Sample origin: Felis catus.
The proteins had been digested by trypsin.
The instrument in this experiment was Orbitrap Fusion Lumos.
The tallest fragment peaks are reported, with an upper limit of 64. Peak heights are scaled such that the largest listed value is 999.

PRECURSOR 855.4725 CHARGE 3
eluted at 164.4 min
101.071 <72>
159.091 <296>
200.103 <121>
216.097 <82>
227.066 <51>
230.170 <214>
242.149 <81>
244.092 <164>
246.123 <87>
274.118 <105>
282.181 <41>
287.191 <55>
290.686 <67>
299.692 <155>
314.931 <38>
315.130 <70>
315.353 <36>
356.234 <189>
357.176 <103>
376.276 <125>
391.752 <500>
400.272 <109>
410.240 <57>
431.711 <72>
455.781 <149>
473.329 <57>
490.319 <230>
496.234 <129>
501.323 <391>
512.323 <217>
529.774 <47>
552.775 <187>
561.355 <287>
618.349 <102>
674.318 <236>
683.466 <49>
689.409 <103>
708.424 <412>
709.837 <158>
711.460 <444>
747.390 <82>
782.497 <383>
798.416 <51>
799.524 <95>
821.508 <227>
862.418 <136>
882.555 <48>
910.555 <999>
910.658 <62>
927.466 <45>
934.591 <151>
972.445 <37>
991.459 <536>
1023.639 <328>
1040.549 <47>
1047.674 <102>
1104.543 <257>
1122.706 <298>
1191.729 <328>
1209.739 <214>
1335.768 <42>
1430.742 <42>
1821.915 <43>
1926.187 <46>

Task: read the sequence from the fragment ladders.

The 3+ precursor ion, m/z 855.4725, has neutral mass 2563.396 Da.

y ions, from the C-terminus, starting at water plus a proton (19.018):
y1 376.276: +357.258 = K(+229.16)
y2 490.319: +114.043 = N
y3 561.355: +71.036 = A
y4 708.424: +147.069 = F
y5 821.508: +113.084 = L/I
y6 934.591: +113.083 = L/I
y7 1047.674: +113.083 = L/I
Spacing between the final y ion and MH+: 1516.73 = unidentified residues

b series, read from the N-terminus, beginning at a proton (1.007):
b ion 618.349: +617.342 = unidentified residues
b ion 747.390: +129.041 = E
b ion 862.418: +115.028 = D
b ion 991.459: +129.041 = E
b ion 1104.543: +113.084 = L/I

b 1104.543 plus y 1047.674 differs from the neutral mass plus two protons by 413.19 = unidentified residues

Combined: [617.342 Da]EDEL[413.19 Da]LLLFANK[TMT6plex]. These steps give only the mass of each gap. Leu and Ile weigh the same, so both are written L.

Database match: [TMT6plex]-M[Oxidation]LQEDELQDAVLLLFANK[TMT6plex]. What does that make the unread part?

617.342 = [TMT6plex]-M[Oxidation]LQ (calculated 617.341)
413.19 = QDAV (calculated 413.191)
Its calculated mass is 2563.397 Da, and the precursor gives 2563.396.

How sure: confident, 99%
Ions assigned:
376.276 → y1
490.319 → y2
561.355 → y3
708.424 → y4
821.508 → y5
934.591 → y6
1047.674 → y7
618.349 → b3
747.390 → b4
862.418 → b5
991.459 → b6
1104.543 → b7
798.416 → b5-CH4SO
927.466 → b6-CH4SO
1040.549 → b7-CH4SO
315.130 → QDA internal
357.176 → LQD internal
101.071 → immonium Q
230.170 → tag ion